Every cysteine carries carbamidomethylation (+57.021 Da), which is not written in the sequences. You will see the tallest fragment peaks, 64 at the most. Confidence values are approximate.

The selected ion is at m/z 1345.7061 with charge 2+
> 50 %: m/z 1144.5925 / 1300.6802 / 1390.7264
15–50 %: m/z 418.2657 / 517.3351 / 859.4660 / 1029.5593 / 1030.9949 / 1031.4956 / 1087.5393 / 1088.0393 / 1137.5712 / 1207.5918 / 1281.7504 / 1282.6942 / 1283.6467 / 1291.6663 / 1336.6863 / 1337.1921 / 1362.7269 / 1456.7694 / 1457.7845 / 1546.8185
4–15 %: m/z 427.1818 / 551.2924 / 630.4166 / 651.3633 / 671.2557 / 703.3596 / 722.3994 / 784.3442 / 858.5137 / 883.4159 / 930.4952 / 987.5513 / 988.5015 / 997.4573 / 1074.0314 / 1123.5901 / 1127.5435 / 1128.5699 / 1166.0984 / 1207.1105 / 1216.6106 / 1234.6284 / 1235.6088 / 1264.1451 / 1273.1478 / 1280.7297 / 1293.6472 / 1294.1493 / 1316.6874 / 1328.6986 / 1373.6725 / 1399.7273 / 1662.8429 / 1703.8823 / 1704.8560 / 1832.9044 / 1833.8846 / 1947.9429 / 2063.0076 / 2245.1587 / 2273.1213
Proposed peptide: RAYLFAHAVDFVPSEENNLVGTLK
Confidence: 99%
Molecular formula: C123H188N32O36; Theoretical neutral mass: 2689.3864 Da; Precursor error: +4.2 ppm; Intensity explained: 70%; Cleavages seen: 13 of 23; Source protein: Pre-rRNA-processing protein TSR1 homolog (TSR1, Q2NL82); Residues the ladder does not order: R1-F5, P13-E15, G21-K24
Peak identities: y4 at 418.27, y5 at 517.34, y6 at 630.42, y8 at 858.51, y9 at 987.55, y12 at 1300.68, y13 at 1399.73, y14 at 1546.82, b5 at 651.36, b6 at 722.40, b7 at 859.47, b8 at 930.50, b9 at 1029.56, b10 at 1144.59, b11 at 1291.67, b12 at 1390.73, b15 at 1703.88, b16 at 1832.90, b18 2+ at 1030.99, b19 2+ at 1087.54, b20 at 2273.12, y12-NH3 at 1283.65, b20-NH3 2+ at 1128.57, b22-H2O 2+ at 1207.11, b22-NH3 2+ at 1207.59, b23-NH3 2+ at 1264.15, a12 at 1362.73, a20 at 2245.16, parent-H2O 2+ at 1336.69, parent-NH3 2+ at 1337.19, b18 2+ isotope at 1031.50, b19 2+ isotope at 1088.04

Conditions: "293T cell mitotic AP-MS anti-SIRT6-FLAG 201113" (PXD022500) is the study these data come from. The specimen is from Homo sapiens. The sample: strain: HEK293T; material: cells; treatment: paclitaxel (mitotic arrest); time: mitosis; medium: DMEM with 10% fetal bovine serum; extract: anti-FLAG immunoprecipitation, in-gel digest. Proteins were cut into peptides with trypsin. Fragmentation was carried out by HCD, with Q Exactive HF as the instrument.